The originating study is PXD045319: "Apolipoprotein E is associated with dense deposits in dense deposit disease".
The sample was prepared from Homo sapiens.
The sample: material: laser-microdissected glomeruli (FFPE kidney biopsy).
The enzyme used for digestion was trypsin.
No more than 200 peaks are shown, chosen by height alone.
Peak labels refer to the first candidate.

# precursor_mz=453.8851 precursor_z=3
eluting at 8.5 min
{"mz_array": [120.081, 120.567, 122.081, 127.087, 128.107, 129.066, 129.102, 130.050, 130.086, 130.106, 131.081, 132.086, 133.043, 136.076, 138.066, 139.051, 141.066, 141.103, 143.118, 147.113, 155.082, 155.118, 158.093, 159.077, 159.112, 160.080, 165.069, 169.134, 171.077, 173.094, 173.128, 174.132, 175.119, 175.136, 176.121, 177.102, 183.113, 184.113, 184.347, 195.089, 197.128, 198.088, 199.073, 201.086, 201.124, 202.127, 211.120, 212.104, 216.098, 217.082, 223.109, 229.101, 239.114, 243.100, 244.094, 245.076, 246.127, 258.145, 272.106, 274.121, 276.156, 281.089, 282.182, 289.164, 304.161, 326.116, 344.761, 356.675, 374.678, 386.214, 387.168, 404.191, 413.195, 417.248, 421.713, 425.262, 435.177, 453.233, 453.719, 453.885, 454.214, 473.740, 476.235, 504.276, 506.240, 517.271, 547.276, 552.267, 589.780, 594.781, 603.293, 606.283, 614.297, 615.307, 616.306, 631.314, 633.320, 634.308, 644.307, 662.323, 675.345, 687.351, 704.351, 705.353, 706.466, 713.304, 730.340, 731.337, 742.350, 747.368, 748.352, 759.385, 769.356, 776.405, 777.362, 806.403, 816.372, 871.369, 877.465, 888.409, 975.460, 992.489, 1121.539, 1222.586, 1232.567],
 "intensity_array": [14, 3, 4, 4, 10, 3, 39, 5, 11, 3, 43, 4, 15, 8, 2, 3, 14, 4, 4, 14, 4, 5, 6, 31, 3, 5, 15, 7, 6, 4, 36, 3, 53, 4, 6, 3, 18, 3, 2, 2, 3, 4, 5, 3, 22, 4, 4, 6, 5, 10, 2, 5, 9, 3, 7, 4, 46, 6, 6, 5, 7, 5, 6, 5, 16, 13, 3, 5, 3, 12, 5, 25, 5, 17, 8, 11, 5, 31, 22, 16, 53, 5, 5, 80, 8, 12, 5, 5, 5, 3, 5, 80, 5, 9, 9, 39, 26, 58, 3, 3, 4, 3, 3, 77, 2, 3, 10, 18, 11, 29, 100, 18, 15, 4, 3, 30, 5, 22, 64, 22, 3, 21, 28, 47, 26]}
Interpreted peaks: 120.081 = imm F, 158.093 = y1-NH3, 175.119 = y1, 176.121 = y1 iso1, 211.120 = a2, 239.114 = b2, 289.164 = y3, 386.214 = y4, 453.885 = precursor³⁺, 552.267 = y10-H2O²⁺, 759.385 = y7-NH3, 776.405 = y7, 877.465 = y8, 975.460 = y9-NH3, 992.489 = y9, 1121.539 = y10, 1222.586 = y11
Likeliest peptide: HTEN(deam)TFSRPGGR
P(correct): 98%
Alternatives: none close
Elemental formula: C56H86N20O20
Calculated monoisotopic mass: 1358.6327 Da
Share of listed intensity explained: 18%
Bond coverage: 8 of 11
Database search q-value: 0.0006
From protein: Caldesmon (CALD1, Q05682)
Residues: 505-516
Taxon: Homo sapiens